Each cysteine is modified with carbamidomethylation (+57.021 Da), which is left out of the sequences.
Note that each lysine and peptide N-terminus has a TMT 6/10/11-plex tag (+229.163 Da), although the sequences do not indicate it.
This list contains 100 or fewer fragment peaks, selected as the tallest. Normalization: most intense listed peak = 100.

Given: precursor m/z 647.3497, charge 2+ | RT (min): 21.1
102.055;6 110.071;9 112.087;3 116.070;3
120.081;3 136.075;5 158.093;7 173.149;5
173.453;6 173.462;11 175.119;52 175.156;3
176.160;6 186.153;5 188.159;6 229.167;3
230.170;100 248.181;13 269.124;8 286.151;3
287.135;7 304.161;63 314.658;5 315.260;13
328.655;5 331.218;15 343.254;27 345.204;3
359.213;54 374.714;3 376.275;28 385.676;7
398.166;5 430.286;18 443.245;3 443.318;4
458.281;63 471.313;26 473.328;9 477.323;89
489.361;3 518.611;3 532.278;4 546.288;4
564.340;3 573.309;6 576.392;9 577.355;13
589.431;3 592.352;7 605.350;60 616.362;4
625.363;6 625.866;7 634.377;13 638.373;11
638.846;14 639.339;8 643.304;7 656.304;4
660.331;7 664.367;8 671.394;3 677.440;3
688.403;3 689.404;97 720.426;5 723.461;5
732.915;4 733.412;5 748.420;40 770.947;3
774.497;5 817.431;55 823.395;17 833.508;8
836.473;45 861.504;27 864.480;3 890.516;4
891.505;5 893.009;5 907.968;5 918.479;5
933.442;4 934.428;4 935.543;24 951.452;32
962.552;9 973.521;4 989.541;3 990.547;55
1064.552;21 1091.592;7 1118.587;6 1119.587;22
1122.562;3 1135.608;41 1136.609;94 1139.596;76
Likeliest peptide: LQYNLEER
Estimated confidence: fairly high
Also possible: -
Elemental formula: C54[13C]4H93N14[15N]O18
Calculated monoisotopic mass: 1292.6928 Da
Error: -6.1 ppm
Explained intensity: 36%
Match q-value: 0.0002
Source protein: Cation channel sperm-associated protein 2 (CATSPER2, Q96P56)
Location: 506-513
Observed mass: 1292.685 Da
Order taken from the database: none
Fragment assignments: 175.119: y1; 304.161: y2; 546.288: y4; 660.331: y5; 823.395: y6; 951.452: y7; 343.254: b1; 471.313: b2; 634.377: b3; 748.420: b4; 861.504: b5; 990.547: b6; 1119.587: b7; 158.093: y1-NH3; 286.151: y2-H2O; 287.135: y2-NH3; 643.304: y5-NH3; 933.442: y7-H2O; 934.428: y7-NH3; 616.362: b3-H2O; 973.521: b6-NH3; 315.260: a1; 443.318: a2; 720.426: a4; 833.508: a5; 962.552: a6; 1091.592: a7; 638.846: p-NH3 2+; 102.055: imm E; 112.087: imm R-NH3; 136.075: imm Y; 230.170: tag ion
Probably co-isolated: EVFPDTK/2 at m/z 647.38, with 376.275: y1; 458.281: b2; 477.323: y2; 592.352: y3; 605.350: b3; 689.404: y4; 817.431: b5; 836.473: y5; 918.479: b6; 935.543: y6

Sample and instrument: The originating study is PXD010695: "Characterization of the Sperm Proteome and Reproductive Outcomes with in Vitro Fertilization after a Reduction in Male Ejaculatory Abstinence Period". Sampled organism(s): Homo sapiens. Recorded for this sample: material: sperm from semen; clinical group: normal. Peptides were generated by digestion with trypsin. Which instrument and fragmentation? Orbitrap Fusion and HCD.